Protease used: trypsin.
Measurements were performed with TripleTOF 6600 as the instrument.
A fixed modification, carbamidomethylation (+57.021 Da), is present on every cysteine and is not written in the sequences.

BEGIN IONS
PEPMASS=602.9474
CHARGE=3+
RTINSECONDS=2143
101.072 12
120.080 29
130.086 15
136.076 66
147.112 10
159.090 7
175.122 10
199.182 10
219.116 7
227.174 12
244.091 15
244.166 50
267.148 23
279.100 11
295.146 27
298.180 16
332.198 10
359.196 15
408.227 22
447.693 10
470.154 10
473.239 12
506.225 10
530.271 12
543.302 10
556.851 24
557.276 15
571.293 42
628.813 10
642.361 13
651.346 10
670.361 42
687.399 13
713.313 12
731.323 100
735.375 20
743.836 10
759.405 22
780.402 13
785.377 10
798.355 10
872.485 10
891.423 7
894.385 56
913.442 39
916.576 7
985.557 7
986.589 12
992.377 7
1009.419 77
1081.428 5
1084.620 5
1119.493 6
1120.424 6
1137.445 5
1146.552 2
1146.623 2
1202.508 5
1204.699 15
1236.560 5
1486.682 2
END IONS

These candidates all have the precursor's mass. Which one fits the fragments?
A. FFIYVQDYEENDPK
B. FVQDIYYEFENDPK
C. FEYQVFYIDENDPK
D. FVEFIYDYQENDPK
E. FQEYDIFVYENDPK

FFIYVQDYEENDPK, option A.

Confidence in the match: 0.99
Marked peaks: y6 at 731.323, y8 at 1009.419, imm(Y) at 136.076, y7 at 894.385, y2 at 244.166, b5 at 670.361, b4 at 571.293, b7 at 913.442, imm(F) at 120.080, b2 at 295.146, a2 at 267.148, b3 at 408.227, y1-NH3 at 130.086, internal QD at 244.091, y3 at 359.196, b6-H2O at 780.402, imm(Q) at 101.072, y4 at 473.239, y6-H2O at 713.313, internal DY at 279.100, a4 at 543.302, y1 at 147.112, y7²⁺ at 447.693, internal YVQD at 506.225, y8-NH3 at 992.377, y9-NH3 at 1120.424, y10 at 1236.560